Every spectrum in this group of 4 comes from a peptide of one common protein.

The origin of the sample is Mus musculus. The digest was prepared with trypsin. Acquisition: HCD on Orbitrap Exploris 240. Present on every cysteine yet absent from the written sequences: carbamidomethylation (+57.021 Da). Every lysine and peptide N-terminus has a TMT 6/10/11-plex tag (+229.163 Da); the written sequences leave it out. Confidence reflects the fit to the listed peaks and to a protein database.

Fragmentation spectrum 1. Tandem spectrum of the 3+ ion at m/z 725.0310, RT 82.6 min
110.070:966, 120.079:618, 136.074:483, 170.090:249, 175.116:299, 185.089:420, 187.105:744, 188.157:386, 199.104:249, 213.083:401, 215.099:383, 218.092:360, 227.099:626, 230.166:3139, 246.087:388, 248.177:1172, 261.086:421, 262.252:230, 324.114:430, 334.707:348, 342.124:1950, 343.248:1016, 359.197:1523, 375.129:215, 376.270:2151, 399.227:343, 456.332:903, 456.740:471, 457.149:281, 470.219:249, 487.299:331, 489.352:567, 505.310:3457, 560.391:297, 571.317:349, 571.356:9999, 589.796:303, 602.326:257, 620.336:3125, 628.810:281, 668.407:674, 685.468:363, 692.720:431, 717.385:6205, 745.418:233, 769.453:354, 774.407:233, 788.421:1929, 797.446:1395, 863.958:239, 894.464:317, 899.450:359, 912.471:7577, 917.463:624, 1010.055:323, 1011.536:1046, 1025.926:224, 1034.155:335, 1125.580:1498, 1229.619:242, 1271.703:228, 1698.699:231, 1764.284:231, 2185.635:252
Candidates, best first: {"LLDPEDVNMEAPDEK": "firm"}
Interpreted peaks: internal DP-CO at 185.089 | internal DV-CO at 187.105 | internal PE-CO at 199.104 | internal DP at 213.083 | internal DV at 215.099 | internal NM-CO at 218.092 | internal PE at 227.099 | tag ion at 230.166 | internal NM at 246.087 | internal ME at 261.086 | internal DPE-H2O at 324.114 | internal DPE at 342.124 | b1 at 343.248 | y4++ at 359.197 | internal NME at 375.129 | y1 at 376.270 | b2 at 456.332 | internal DPED at 457.149 | y2-H2O at 487.299 | y2 at 505.310 | b3 at 571.356 | y3-H2O at 602.326 | y3 at 620.336 | b4 at 668.407 | y4 at 717.385 | a5 at 769.453 | y5 at 788.421 | b5 at 797.446 | b6-H2O at 894.464 | y6-H2O at 899.450 | b6 at 912.471 | y6 at 917.463 | b7 at 1011.536 | b8 at 1125.580

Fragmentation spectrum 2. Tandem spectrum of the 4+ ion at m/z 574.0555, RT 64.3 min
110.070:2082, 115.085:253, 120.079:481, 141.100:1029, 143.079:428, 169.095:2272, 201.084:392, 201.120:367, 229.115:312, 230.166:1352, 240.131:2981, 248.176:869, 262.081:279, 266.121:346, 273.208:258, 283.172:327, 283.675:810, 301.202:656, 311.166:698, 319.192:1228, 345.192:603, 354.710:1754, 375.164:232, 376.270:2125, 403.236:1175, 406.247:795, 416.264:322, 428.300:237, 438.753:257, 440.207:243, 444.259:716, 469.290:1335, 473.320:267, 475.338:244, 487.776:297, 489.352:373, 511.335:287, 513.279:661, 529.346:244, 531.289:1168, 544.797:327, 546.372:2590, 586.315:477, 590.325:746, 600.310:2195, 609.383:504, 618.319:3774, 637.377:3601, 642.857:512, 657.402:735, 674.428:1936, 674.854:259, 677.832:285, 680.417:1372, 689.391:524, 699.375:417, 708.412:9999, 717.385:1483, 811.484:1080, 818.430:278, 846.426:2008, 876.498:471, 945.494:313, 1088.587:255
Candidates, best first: {"DVSSVEVLM(+15.99)NYHQGLK": "firm"}
Interpreted peaks: imm H at 110.070 | tag ion at 230.166 | b1 at 345.192 | internal LM(+15.99)N at 375.164 | y1 at 376.270 | y5++ at 406.247 | a2 at 416.264 | b2 at 444.259 | y6++ at 487.776 | y2 at 489.352 | b3-H2O at 513.279 | y3-NH3 at 529.346 | b3 at 531.289 | y7++ at 544.797 | y3 at 546.372 | a4 at 590.325 | b4-H2O at 600.310 | b4 at 618.319 | y9-CH4SO++ at 642.857 | y4-NH3 at 657.402 | y4 at 674.428 | y9++ at 674.854 | a5 at 689.391 | b5-H2O at 699.375 | b5 at 717.385 | y5 at 811.484 | a6 at 818.430 | b6 at 846.426 | b7 at 945.494 | y7 at 1088.587

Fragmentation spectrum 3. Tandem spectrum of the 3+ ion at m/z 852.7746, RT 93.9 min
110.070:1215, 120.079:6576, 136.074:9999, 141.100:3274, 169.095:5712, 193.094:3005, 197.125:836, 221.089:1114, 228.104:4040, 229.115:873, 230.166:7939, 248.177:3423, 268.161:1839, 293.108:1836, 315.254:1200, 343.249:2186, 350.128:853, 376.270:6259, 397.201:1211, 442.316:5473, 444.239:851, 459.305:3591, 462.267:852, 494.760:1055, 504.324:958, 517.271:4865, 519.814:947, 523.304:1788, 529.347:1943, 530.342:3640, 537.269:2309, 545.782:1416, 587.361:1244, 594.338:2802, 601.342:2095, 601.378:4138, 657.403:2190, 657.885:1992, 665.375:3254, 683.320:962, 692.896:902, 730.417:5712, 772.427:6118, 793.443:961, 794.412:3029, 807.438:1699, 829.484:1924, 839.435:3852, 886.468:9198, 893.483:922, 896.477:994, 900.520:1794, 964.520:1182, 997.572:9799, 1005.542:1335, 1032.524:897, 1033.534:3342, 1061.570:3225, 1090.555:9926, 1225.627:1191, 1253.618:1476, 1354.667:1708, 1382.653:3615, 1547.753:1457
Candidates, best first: {"LVSQDNFGYELPAVEAAM(+15.99)K": "firm"}
Interpreted peaks: imm F at 120.079 | imm Y at 136.074 | internal PA-CO at 141.100 | internal PA at 169.095 | internal GY-CO at 193.094 | internal GY at 221.089 | internal VE at 229.115 | tag ion at 230.166 | internal PAV at 268.161 | internal YE at 293.108 | a1 at 315.254 | b1 at 343.249 | internal GYE at 350.128 | y1 at 376.270 | internal PAVE at 397.201 | b2 at 442.316 | y2-CH4SO at 459.305 | y2 at 523.304 | b3 at 529.347 | y3-CH4SO at 530.342 | y3 at 594.338 | y4-CH4SO at 601.378 | b4 at 657.403 | y4 at 665.375 | y5-CH4SO at 730.417 | b5 at 772.427 | y5 at 794.412 | y6-CH4SO at 829.484 | b6 at 886.468 | y6 at 893.483 | y7-CH4SO at 900.520 | y7 at 964.520 | y8-CH4SO at 997.572 | a7 at 1005.542 | b7 at 1033.534 | y8 at 1061.570 | b8 at 1090.555 | a9 at 1225.627 | b9 at 1253.618 | a10 at 1354.667 | b10 at 1382.653

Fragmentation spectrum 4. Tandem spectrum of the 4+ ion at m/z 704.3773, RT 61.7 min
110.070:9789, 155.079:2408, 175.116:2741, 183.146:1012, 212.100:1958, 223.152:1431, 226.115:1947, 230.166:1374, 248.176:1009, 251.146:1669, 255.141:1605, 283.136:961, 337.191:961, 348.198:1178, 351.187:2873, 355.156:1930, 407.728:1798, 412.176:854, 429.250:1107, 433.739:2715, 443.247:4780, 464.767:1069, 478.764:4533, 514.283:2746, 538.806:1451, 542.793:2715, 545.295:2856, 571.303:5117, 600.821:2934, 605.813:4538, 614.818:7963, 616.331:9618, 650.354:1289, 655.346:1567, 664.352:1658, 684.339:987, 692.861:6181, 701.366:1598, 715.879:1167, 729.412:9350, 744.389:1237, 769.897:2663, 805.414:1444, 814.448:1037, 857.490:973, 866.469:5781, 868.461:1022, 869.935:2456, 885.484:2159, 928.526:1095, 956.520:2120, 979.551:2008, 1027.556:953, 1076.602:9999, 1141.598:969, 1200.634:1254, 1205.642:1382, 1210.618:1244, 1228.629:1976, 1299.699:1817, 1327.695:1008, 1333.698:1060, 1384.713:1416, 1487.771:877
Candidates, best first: {"RGEELAAAGGSVGPGAEPLHLAGLAER": "good"}
Interpreted peaks: imm H at 110.070 | internal GP at 155.079 | y1 at 175.116 | internal GPG at 212.100 | internal LH-CO at 223.152 | internal PGA at 226.115 | tag ion at 230.166 | internal LH at 251.146 | internal GPGA at 283.136 | internal PLH at 348.198 | b4++ at 351.187 | internal PGAE at 355.156 | b5++ at 407.728 | y8++ at 433.739 | b6++ at 443.247 | b7++ at 478.764 | b8++ at 514.283 | y10++ at 538.806 | b9++ at 542.793 | y5 at 545.295 | b10++ at 571.303 | b11-H2O++ at 605.813 | b11++ at 614.818 | y6 at 616.331 | b12-H2O++ at 655.346 | b12++ at 664.352 | b4-NH3 at 684.339 | b13++ at 692.861 | b4 at 701.366 | y14++ at 715.879 | y7 at 729.412 | y15++ at 744.389 | b15++ at 769.897 | b16++ at 805.414 | b5 at 814.448 | a6 at 857.490 | y8 at 866.469 | b6-NH3 at 868.461 | b17++ at 869.935 | b6 at 885.484 | a7 at 928.526 | b7 at 956.520 | y9 at 979.551 | b8 at 1027.556 | y10 at 1076.602 | b10 at 1141.598 | a11 at 1200.634 | y11 at 1205.642 | b11-H2O at 1210.618 | b11 at 1228.629 | a12 at 1299.699 | b12 at 1327.695 | y13 at 1333.698 | b13 at 1384.713 | y15 at 1487.771

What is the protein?
Spectrin beta chain (Sptbn4, Q8VIE5).